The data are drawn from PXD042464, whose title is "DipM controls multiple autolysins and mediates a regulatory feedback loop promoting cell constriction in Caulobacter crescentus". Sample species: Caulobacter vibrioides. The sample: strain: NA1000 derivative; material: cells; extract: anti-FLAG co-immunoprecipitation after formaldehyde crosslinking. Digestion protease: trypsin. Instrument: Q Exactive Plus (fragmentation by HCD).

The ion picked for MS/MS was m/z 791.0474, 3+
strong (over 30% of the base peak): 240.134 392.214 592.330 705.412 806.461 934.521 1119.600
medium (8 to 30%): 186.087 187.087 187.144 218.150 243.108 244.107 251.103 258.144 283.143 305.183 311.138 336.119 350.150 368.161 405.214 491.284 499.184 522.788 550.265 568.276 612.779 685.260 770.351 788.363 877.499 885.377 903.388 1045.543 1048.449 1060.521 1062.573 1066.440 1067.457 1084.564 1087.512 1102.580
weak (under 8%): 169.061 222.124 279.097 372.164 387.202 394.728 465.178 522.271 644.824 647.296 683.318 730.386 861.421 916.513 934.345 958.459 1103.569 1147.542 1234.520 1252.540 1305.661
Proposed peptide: MEEARDIIEHSAQMVEQAGAR
How sure: 90%
Next best: none
Modified residues: none | Formula: C96H159N31O35S2 | Calculated mass: 2370.1056 Da | Mass error: +6.2 ppm | Explained intensity: 7% | Backbone bonds with an ion: 6 of 20 | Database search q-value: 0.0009 | Protein: Polar localization protein TipN (tipN, A0A0H3C899) | Organism: Caulobacter vibrioides | Observed mass: 2370.120 Da
Identified fragments: 612.779 (b10^2), 647.296 (b11-H2O^2), 683.318 (b12-NH3^2), 730.386 (y7), 861.421 (y8), 958.459 (b8), 1060.521 (y10), 1087.512 (b9), 1147.542 (y11)